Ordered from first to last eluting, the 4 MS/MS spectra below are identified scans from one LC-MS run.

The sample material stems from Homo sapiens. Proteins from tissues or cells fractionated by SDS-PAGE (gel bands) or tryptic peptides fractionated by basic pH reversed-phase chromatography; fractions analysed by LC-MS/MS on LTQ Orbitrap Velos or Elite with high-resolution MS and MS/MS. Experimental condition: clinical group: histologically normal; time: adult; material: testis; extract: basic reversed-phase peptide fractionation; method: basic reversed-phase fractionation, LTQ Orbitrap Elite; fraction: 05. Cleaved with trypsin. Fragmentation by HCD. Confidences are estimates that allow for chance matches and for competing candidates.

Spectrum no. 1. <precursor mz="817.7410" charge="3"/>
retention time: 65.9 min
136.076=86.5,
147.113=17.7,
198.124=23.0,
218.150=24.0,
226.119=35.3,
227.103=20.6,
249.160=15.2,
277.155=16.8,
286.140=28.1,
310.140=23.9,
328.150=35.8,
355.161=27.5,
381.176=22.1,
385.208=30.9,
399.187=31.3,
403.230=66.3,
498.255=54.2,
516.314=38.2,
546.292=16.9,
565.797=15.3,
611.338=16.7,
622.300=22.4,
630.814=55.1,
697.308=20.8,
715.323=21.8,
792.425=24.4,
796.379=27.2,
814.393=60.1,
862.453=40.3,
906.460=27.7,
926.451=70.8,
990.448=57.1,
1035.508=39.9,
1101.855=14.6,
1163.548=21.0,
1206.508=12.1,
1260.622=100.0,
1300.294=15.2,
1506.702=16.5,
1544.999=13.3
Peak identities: imm Y (136.08), y1 (147.11), int QP-28 (198.12), y2 (218.15), int QP (226.12), int PE (227.10), int IY-28 (249.16), int IY (277.16), int PET-18 (310.14), int PET (328.15), int QPE (355.16), int PETA (399.19), y4 (403.23), int PETAV (498.26), y5 (516.31), int PETAVI (611.34), y11-17^2 (622.30), y11^2 (630.81), b7-18 (697.31), b7 (715.32), y7 (792.43), b8-18 (796.38), b8 (814.39), y8 (906.46), y9 (1035.51), y11 (1260.62)
Top candidate: TSQPETAVIYTPQENFEIGQAK
Confidence: confident
Alternative assignments: none
Calculated monoisotopic mass: 2450.1965 Da
Bonds covered: 10 of 21
Species: Homo sapiens
Neutral mass: 2450.201 Da

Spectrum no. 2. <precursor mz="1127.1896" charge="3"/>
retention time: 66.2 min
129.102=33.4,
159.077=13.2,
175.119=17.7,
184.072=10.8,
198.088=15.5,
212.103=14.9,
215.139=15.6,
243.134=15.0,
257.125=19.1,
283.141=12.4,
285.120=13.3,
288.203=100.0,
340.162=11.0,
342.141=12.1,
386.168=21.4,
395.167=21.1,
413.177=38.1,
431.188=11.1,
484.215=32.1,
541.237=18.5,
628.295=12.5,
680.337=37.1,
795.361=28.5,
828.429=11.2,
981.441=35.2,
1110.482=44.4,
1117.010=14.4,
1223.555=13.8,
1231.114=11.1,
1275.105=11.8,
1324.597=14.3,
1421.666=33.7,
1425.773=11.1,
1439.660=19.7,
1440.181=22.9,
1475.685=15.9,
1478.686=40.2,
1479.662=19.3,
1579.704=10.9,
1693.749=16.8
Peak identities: int GT (159.08), y1 (175.12), b3-18 (184.07), int PN (212.10), int TI (215.14), int LE (243.13), int GAAG (257.13), int PNA (283.14), b4-18 (285.12), y2 (288.20), b5-18 (342.14), b6-18 (413.18), b6 (431.19), b7-18 (484.22), b8-18 (541.24), y5 (680.34), y6 (795.36), y7 (981.44), y8 (1110.48), y19^2 (1117.01), y9 (1223.56), y10 (1324.60), y11 (1421.67), y26^2 (1439.66), y12 (1478.69), y14 (1693.75)
Top candidate: GSGTGAAGASDTTIKPNAENTGPTLEWDNYDLR
Confidence: probable
Alternative assignments: none
Calculated monoisotopic mass: 3378.5600 Da
Bonds covered: 14 of 32
Neutral mass: 3378.547 Da

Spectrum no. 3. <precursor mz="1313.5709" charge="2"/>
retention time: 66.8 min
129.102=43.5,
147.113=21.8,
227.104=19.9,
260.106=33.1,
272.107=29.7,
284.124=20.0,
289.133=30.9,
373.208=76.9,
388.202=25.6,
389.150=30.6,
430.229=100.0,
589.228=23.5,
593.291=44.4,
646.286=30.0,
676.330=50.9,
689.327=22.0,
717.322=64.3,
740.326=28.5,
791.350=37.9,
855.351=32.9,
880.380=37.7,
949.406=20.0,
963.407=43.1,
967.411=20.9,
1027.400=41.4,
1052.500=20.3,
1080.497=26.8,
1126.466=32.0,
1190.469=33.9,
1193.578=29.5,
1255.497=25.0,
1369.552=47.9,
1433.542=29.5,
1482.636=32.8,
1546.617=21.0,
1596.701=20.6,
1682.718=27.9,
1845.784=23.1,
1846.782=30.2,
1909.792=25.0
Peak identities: y1-18 (129.10), y1 (147.11), int PE (227.10), int C(+57.02)V (260.11), b2-17 (272.11), int GPE (284.12), b2 (289.13), y3 (373.21), b3 (388.20), int C(+57.02)VE (389.15), y4 (430.23), y5 (593.29), b5 (646.29), y6-64 (676.33), a6 (689.33), b6 (717.32), y6 (740.33), y7-64 (791.35), y7 (855.35), b7 (880.38), b8-18 (949.41), y9-64 (963.41), b8 (967.41), y9 (1027.40), a9 (1052.50), b9 (1080.50), y10-64 (1126.47), y10 (1190.47), b10 (1193.58), y12-64 (1369.55), y12 (1433.54), y13-64 (1482.64), y13 (1546.62), y16 (1909.79)
Top candidate: KC(+57.02)VEEAYSLLNEYGDDM(+15.99)YGPEK
Confidence: confident
Alternative assignments: none
Calculated monoisotopic mass: 2625.1251 Da
Bonds covered: 16 of 21
Species: Homo sapiens
Neutral mass: 2625.127 Da

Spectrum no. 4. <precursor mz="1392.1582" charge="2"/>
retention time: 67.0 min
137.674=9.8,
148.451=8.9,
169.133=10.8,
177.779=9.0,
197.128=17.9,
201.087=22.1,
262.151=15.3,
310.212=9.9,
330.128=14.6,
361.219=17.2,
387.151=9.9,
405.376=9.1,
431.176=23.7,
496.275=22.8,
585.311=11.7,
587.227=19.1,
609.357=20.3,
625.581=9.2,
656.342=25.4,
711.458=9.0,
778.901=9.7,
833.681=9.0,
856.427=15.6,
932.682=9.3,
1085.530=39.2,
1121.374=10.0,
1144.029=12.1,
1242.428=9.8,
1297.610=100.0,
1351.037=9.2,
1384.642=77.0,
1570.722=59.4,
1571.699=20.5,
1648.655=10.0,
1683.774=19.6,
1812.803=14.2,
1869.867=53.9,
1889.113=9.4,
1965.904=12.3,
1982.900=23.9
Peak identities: int PV-28 (169.13), int PV (197.13), b2 (201.09), y2 (262.15), int PVI (310.21), b3 (330.13), y3 (361.22), b4 (431.18), int PVIGE (496.28), y5 (585.31), b6-18 (587.23), int PVIGEL (609.36), y6 (656.34), y8 (856.43), y10 (1085.53), y12 (1297.61), y13 (1384.64), y14 (1570.72), y17 (1869.87)
Top candidate: AEETSSPVIGELWSPDQTAEASHVSR
Confidence: confident
Alternative assignments: none
Calculated monoisotopic mass: 2782.3046 Da
Bonds covered: 13 of 25
Species: Homo sapiens
Neutral mass: 2782.302 Da